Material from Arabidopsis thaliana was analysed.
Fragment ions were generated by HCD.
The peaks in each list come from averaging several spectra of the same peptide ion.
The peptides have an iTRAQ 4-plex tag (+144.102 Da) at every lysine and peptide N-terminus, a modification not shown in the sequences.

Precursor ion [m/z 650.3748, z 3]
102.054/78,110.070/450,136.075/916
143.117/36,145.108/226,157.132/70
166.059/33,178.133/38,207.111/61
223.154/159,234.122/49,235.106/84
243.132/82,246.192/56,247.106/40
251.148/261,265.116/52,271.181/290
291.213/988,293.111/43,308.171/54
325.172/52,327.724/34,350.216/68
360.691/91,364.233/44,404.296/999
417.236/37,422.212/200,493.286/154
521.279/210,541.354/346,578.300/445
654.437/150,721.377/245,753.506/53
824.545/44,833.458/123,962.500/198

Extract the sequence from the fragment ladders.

From precursor m/z 650.3748 and charge 3+, the neutral mass comes to 1948.103 Da.

The y-ion series, read from the C-terminus, with a start of 19.018 (water plus a proton):
y1 291.213: +272.195 = K(+144.10)
y2 404.296: +113.083 = L/I
y3 541.354: +137.058 = H
y4 654.437: +113.083 = L/I
y5 753.506: +99.069 = V
y6 824.545: +71.039 = A
Step from the final y ion to the whole peptide (MH+): 1124.56 = residues left unassigned

Take a proton (1.007) as the start and read the b series from the N-terminus:
b1 308.171: +307.164 = Y with the terminal +144.10
b 422.212: +114.041 = tentatively N, or G + G
b 521.279: +99.067 = V
b 578.300: +57.021 = G
b 833.458: +255.158 = a gap consistent with R + V
b 962.500: +129.042 = E

Given the precursor mass, the b ion at 962.500 and the y ion at 824.545 break bonds that are 163.07 apart: Y

What the steps support is Y<gap 114.041>VG<gap 255.158>EYAVLHLK; they leave the rest open. Each L may be isoleucine.

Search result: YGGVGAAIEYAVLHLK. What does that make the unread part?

GG weighs 114.043, for the gap of 114.041.
AAI weighs 255.158, for the gap of 255.158.
Calculated mass 1948.103 Da; observed 1948.103 Da.

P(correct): 0.99
Ions assigned: 404.296 (y2); 291.213 (y1); 136.075 (imm(Y)); 110.070 (imm(H)); 578.300 (b5); 541.354 (y3); 271.181 (y3++); 251.148 (int LH); 145.108 (tag ion); 521.279 (b4); 422.212 (b3); 962.500 (b9); 223.154 (int LH-CO); 493.286 (a4); 654.437 (y4); 833.458 (b8); 235.106 (int YA); 243.132 (int IE); 102.054 (imm(E)); 350.216 (int VLH); 207.111 (int YA-CO); 308.171 (b1); 753.506 (y5); 265.116 (int EY-CO); 364.233 (int LHL); 824.545 (y6); 293.111 (int EY); 327.724 (y4++)